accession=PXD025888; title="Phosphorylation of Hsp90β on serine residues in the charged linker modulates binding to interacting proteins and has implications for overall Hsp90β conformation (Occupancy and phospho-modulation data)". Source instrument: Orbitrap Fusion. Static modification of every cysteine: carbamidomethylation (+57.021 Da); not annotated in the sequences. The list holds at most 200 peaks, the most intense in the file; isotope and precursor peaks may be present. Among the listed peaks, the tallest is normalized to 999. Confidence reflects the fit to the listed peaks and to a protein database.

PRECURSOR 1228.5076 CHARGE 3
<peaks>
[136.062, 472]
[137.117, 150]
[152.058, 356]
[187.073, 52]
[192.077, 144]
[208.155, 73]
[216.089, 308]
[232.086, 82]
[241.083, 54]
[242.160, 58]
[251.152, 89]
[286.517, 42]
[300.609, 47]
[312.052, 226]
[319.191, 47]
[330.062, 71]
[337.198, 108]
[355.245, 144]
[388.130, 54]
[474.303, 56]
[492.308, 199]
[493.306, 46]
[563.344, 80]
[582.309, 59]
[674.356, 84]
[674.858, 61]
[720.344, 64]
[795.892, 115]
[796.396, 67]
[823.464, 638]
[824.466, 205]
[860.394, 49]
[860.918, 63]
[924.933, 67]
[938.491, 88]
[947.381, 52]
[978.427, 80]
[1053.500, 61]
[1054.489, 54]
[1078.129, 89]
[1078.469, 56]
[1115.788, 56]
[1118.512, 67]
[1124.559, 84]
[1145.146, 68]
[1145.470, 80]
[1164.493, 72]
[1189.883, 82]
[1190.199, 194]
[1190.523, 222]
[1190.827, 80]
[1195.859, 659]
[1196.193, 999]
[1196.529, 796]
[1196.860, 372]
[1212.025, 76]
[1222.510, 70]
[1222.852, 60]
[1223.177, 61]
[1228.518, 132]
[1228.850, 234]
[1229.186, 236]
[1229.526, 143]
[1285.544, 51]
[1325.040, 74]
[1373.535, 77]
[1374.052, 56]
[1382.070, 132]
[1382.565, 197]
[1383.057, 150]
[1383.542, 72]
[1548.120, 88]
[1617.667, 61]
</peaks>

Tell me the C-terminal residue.
Lysine (K).

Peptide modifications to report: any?
Yes (a heavy SILAC label on K1, phosphorylation on S6, a heavy SILAC label on K23 and a heavy SILAC label on K33).

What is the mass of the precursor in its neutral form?
The m/z less the proton mass (1.00728), all multiplied by 3, is 3682.501 Da.

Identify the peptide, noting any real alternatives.
K[+8.0142]AEQGS[+79.9663]EEEGEGEEEEEEGGESK[+8.0142]ADDPYAHLSK[+8.0142]
Confidence in the match: almost certain

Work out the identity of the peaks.
  137.117 y1-H2O
  187.073 EG internal
  208.155 b2
  242.160 y2
  251.152 HL internal
  319.191 b3-H2O
  337.198 b3
  355.245 y3
  474.303 y4-H2O
  492.308 y4
  493.306 y4 isotope
  563.344 y5
  582.309 PYAHL internal
  674.356 y12²⁺
  674.858 y12²⁺ isotope
  720.344 b7-H3PO4
  795.892 y15²⁺
  796.396 y15²⁺ isotope
  823.464 y7
  824.466 y7 isotope
  924.933 y17²⁺
  938.491 y8
  947.381 b8
  978.427 b9-H3PO4
  1053.500 y9
  1054.489 y9 isotope
  1118.512 y20²⁺
  1124.559 y10
  1164.493 b11-H3PO4
  1195.859 prec-H3PO4³⁺
  1196.193 prec-H3PO4³⁺ isotope
  1196.529 prec-H3PO4³⁺ 2nd isotope
  1196.860 prec-H3PO4³⁺ 3rd isotope
  1222.510 prec-H2O³⁺
  1222.852 prec-H2O³⁺ isotope
  1223.177 prec-H2O³⁺ 2nd isotope
  1228.518 prec³⁺
  1228.850 prec³⁺ isotope
  1229.186 prec³⁺ 2nd isotope
  1229.526 prec³⁺ 3rd isotope
  1373.535 b25²⁺
  1374.052 b25²⁺ isotope
  1382.070 b26-H3PO4²⁺
  1382.565 b26-H3PO4²⁺ isotope
  1383.057 b26-H3PO4²⁺ 2nd isotope
  1383.542 b26-H3PO4²⁺ 3rd isotope

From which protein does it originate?
ATP-binding cassette sub-family F member 1 (ABCF1, Q8NE71), residues 223 to 255.

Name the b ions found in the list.
b2, b3, b8 and b25.

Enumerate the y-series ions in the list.
y2, y3, y4, y5, y7, y8, y9, y10, y12, y15, y17 and y20.